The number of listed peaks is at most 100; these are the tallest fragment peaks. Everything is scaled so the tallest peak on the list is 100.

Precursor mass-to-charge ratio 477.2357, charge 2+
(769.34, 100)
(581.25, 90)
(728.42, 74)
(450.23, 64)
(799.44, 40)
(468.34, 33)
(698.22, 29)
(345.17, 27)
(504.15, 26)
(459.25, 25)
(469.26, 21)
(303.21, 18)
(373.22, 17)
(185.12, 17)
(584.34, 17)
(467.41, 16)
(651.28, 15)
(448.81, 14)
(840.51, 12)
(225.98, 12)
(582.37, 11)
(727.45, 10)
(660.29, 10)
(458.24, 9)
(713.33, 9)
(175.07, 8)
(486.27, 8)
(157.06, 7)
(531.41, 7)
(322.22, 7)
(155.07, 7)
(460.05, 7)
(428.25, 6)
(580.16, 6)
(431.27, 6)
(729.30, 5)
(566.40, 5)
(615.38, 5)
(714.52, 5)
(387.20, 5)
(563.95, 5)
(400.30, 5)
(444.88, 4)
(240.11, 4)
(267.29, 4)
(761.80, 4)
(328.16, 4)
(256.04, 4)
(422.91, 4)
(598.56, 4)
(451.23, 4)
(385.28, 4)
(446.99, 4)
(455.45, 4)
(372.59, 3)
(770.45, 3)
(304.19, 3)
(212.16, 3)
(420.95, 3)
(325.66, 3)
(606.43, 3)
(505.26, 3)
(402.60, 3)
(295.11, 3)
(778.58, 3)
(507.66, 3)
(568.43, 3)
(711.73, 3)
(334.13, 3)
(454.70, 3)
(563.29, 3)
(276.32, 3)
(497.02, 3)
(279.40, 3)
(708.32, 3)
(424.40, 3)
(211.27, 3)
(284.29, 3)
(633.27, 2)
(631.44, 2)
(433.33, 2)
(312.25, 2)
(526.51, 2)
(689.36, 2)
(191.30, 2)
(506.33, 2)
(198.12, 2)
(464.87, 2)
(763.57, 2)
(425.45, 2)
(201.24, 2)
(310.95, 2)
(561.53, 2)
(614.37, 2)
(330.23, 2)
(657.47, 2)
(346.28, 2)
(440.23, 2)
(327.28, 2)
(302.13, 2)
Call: GPAFMFGAR [confident, 99%]
Modified residues: none | Chemical formula: C44H64N12O10S | Matched intensity: 50% | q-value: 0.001 | Protein's organism: Mus musculus | Residues whose order the peaks leave open: none
Fragment ions:
ion	m/z
y5	581.25
y6	728.42
y4	450.23
y7	799.44
precursor-H2O 2+	468.34
a4	345.17
b5	504.15
y3	303.21
b4	373.22
b6	651.28
y8 2+	448.81
b3 or y4 2+	225.98
y5 13C	582.37
y1	175.07
b5-H2O	486.27
y1-H2O	157.06
b2	155.07
y6 13C	729.30
y4 13C	451.23
b5 13C	505.26
b7	708.32
b6-H2O	633.27
a3	198.12

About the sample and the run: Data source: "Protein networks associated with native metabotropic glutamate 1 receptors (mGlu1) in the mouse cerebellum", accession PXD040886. Sample from Mus musculus. The proteins underwent trypsin digestion. Peptides were fragmented with CID and the spectra were recorded on LTQ Orbitrap. MS2 resolution: low (0.5 m/z tolerance).